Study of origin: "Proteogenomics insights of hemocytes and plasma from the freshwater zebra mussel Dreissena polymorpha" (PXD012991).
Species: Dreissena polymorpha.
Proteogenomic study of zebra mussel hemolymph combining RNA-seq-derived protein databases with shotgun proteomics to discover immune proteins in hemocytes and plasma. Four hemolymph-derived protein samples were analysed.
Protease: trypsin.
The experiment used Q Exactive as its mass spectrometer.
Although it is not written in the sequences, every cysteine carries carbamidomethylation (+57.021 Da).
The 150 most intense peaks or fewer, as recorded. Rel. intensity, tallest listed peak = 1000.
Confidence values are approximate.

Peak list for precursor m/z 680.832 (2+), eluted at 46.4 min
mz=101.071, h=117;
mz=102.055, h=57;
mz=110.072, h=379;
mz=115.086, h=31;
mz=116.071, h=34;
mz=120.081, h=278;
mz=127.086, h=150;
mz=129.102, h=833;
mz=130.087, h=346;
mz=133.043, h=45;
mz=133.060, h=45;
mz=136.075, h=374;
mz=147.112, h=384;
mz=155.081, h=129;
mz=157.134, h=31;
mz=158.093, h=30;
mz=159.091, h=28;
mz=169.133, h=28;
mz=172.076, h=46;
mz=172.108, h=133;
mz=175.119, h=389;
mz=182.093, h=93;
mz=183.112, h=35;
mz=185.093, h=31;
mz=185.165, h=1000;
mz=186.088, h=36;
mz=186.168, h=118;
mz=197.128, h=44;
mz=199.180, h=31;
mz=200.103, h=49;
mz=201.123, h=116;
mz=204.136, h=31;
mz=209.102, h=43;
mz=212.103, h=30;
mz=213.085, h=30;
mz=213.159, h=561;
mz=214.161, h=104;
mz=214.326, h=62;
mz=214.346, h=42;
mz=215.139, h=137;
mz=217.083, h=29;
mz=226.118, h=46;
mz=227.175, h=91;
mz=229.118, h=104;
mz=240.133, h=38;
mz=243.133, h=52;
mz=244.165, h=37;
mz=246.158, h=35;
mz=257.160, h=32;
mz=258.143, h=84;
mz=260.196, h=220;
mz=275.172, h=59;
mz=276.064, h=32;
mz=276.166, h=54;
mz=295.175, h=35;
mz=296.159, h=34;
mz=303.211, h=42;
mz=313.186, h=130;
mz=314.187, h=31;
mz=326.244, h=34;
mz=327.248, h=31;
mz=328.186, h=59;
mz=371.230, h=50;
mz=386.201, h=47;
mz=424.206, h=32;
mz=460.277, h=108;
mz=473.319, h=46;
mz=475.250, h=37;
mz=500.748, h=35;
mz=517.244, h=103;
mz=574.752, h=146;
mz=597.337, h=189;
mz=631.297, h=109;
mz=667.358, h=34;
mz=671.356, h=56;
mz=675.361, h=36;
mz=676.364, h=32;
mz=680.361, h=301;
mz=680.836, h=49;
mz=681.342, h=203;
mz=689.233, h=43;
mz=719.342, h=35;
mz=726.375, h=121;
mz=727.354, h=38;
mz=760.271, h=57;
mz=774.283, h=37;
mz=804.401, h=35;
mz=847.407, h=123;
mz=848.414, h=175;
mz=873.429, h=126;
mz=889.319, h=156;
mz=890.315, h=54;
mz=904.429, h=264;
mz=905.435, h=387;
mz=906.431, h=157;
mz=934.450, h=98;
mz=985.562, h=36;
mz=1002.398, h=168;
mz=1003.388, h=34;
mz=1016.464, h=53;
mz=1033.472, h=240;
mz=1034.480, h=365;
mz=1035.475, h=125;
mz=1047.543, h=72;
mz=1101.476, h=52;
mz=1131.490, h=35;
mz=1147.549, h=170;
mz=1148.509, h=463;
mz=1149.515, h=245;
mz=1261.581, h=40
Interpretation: VLDCFEHAELK
Confidence: secure
Other possibilities: none
Modifications: only the fixed ones
Backbone bonds with an ion: 8 of 10
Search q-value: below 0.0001
Precursor neutral mass: 1359.649 Da
Identified fragments:
mz,ion
185.165,a2
129.102,y1-H2O
213.159,b2
1148.509,y9
147.112,y1
110.072,immonium H
130.087,y1-NH3
120.081,immonium F
1149.515,y9 M+1
1033.472,y8
260.196,y2
597.337,y5
574.752,y9^2
215.139,EL-CO internal
726.375,y6
186.168,a2 M+1
201.123,LD-CO internal
631.297,y10^2
460.277,y4
229.118,LD internal
214.161,b2 M+1
517.244,y8^2
328.186,b3
102.055,immonium E
1016.464,y8-NH3
1101.476,b9
243.133,EL internal
371.230,y3-H2O
133.043,immonium C(cam)
209.102,HA internal
1261.581,y10
1131.490,y9-NH3
276.064,DC internal